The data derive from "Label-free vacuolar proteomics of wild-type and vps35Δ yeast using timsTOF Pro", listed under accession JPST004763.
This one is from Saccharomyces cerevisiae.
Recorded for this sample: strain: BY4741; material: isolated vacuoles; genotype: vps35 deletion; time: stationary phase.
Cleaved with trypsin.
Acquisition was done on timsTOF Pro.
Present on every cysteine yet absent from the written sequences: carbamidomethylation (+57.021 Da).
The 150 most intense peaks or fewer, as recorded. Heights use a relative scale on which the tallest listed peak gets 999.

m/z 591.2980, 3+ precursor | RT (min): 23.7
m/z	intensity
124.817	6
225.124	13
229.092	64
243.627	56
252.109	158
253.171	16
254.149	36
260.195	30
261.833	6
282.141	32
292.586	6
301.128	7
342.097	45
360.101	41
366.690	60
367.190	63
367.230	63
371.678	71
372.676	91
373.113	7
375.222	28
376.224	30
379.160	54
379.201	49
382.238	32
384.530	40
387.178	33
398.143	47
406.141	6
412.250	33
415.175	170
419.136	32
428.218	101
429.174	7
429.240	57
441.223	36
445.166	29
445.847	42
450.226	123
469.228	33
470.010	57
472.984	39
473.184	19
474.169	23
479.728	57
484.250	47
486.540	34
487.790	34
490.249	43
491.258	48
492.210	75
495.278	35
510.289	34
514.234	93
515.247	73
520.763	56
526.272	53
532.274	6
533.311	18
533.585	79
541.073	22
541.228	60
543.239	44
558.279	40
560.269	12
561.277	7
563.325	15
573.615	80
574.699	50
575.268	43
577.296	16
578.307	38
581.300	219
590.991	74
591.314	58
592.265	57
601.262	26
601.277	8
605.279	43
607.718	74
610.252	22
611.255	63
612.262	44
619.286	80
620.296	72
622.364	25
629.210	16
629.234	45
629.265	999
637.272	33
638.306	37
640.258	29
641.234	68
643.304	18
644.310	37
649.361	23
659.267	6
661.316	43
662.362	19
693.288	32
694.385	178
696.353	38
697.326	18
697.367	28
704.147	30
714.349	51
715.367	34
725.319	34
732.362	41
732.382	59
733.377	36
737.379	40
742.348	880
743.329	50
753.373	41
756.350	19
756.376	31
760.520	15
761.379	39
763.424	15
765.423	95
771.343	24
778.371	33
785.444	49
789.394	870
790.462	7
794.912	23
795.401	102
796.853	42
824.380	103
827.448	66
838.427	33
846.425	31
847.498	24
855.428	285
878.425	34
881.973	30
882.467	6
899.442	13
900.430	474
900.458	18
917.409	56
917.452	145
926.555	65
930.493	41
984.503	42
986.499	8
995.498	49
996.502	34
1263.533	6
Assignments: y2 +LK = 260.195, y3 +D = 375.222, y4 +D = 490.249, y5 +E = 619.286, y6 +I = 732.382, y6 2+ = 366.690, y7 +G = 789.394, y8 +Q = 917.452, b2 +HN = 252.109, b3 +Y = 415.175, b4 +V = 514.234, b5 +D = 629.265, b6 +I = 742.348, b6 2+ = 371.678, b7 +L = 855.428, b7 2+ = 428.218, b9 2+ +QG = 520.763, b10 2+ +I = 577.296, y5-H2O = 601.277, y8-H2O = 899.442, y8-NH3 = 900.430, y8-H2O 2+ = 450.226, b3-NH3 = 398.143, b5-H2O = 611.255, b6-NH3 = 725.319, a3 = 387.178, a6 = 714.349, internal EDD = 360.101, internal IEDD = 473.184, b5-H2O iso1 = 612.262
Peptide: HNYVDILQGIEDDLK
Probability correct: 0.99
Next best: none
Modified residues: none; Monoisotopic mass: 1770.8788 Da; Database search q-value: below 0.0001; Observed mass: 1770.872 Da; Order taken from the database: H1-N2, L14-K15